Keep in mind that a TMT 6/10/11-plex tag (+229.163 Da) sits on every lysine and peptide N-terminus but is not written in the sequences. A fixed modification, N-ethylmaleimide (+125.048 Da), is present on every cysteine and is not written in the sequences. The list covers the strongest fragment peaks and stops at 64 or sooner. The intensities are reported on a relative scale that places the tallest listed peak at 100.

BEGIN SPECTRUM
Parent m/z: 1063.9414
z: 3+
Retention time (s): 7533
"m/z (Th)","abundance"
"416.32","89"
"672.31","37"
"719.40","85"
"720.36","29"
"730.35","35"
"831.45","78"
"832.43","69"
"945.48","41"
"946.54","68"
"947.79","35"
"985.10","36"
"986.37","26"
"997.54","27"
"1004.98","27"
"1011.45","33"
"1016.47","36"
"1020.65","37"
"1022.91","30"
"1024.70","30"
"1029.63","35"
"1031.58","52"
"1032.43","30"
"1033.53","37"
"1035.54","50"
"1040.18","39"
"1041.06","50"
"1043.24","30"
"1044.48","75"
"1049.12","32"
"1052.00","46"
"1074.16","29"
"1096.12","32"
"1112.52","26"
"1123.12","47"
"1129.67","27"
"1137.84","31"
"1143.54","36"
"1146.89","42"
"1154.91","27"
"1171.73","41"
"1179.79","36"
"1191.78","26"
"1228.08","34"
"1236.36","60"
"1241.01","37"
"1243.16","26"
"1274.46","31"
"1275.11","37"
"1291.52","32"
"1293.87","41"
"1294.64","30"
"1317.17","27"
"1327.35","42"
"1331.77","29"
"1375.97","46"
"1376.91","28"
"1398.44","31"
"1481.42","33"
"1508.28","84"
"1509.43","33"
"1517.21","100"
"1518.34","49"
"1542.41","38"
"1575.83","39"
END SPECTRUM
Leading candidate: FGGIDILVNNASAISLTNTLDTPTKR, high, 99%
Formula: C135[13C]8H239N35[15N]2O44
Calculated monoisotopic mass: 3188.7811 Da
Error: +6.7 ppm
Cleavages seen: 10 of 25
Precursor neutral mass: 3188.802 Da
What each peak is:
  730.35 y4+
  831.45 y5+
  946.54 y6+
  1575.83 y12+
  1016.47 y17++
  1179.79 y20++
  1236.36 y21++
  1293.87 y22++
  719.40 b5+
  945.48 b7+
  1508.28 b25++
  1123.12 y19++ or b20++
  720.36 b5+ isotope

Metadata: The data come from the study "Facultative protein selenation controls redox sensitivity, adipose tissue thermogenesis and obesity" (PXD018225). Biological source: Mus musculus. Protease: trypsin. Instrument: LTQ Orbitrap Velos (fragmentation by CID). Fragments were measured at unit resolution, so match them within 0.5 m/z.